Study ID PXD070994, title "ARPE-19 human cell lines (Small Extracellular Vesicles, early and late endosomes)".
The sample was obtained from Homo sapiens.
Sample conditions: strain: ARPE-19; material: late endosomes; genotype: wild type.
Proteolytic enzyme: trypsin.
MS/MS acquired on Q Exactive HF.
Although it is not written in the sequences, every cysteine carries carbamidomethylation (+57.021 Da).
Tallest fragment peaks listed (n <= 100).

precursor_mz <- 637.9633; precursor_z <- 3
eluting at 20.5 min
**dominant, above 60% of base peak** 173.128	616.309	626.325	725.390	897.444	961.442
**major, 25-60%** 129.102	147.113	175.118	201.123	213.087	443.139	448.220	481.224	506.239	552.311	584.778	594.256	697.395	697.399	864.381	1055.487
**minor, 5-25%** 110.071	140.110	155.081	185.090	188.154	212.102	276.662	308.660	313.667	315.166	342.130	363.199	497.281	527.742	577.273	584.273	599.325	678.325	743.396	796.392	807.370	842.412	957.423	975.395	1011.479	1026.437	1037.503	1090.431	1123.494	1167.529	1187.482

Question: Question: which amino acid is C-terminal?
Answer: It is lysine (K).

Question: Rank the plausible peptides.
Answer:
#1 KRPDEVPDDDEPAGPM[Oxidation]K (confidence 99%)

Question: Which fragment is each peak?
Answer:
mz,ion
129.102,y1-H2O
147.113,y1
276.662,y6-CH4SO^2
308.660,y6^2
313.667,b5^2
342.130,internal PDE
363.199,b6^2
443.139,internal PDDD
448.220,y4
497.281,b4
552.311,y6-CH4SO
584.273,b10^2
594.256,y11^2
616.309,y6
626.325,b5
697.399,a6
725.390,b6
975.395,y9
1026.437,y10-CH4SO
1090.431,y10
1167.529,b10
1187.482,y11

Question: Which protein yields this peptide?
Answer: Neuroplastin (NPTN, Q9Y639), residues 364 to 380.

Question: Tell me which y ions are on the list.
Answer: y1, y4, y6, y9, y10 and y11.